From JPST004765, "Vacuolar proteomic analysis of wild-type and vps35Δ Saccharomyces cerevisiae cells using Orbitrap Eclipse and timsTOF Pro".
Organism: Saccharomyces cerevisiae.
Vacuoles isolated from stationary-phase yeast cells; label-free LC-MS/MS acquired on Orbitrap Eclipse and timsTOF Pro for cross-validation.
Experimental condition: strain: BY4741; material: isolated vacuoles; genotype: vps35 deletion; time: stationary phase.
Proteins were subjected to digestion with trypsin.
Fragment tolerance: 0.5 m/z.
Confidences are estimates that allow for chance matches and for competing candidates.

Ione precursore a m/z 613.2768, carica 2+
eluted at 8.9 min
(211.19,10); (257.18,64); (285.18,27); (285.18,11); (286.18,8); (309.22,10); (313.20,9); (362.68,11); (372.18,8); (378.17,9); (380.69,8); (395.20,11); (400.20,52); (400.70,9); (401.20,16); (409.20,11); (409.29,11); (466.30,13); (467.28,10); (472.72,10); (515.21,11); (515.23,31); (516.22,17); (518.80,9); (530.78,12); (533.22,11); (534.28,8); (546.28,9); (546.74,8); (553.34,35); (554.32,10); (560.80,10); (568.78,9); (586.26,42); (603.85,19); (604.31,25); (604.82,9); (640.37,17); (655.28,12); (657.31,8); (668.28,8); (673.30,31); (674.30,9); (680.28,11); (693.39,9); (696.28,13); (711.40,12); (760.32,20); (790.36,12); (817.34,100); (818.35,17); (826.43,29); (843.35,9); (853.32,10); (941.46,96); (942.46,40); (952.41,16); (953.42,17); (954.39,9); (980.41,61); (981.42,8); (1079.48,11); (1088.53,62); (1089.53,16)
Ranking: {"HFDDASSGYVK": "99%"}
Molecular formula: C54H76N14O19 | Calculated monoisotopic mass: 1224.5411 Da | Error: -1.7 ppm | Backbone bonds with an ion: 10 of 10 | From protein: Nucleoporin NUP159 (NUP159, P40477) | Position in protein: 1322-1332 | Taxon: Saccharomyces cerevisiae | Neutral mass: 1224.539 Da | Cleavage: one end was not made by the enzyme | Order taken from the database: none
Interpreted peaks: 257.18 a2, 285.18 b2, 372.18 a3, 400.20 b3, 409.20 y3, 466.30 y4, 515.23 b4, 553.34 y5, 554.32 y5 isotope, 586.26 b5, 604.31 prec-18^2+, 640.37 y6, 655.28 b6-18, 673.30 b6, 674.30 b6 isotope, 693.39 y7-18, 711.40 y7, 760.32 b7, 817.34 b8, 818.35 b8 isotope, 826.43 y8, 941.46 y9, 942.46 y9 isotope, 980.41 b9, 981.42 b9 isotope, 1079.48 b10, 1088.53 y10, 1089.53 y10 isotope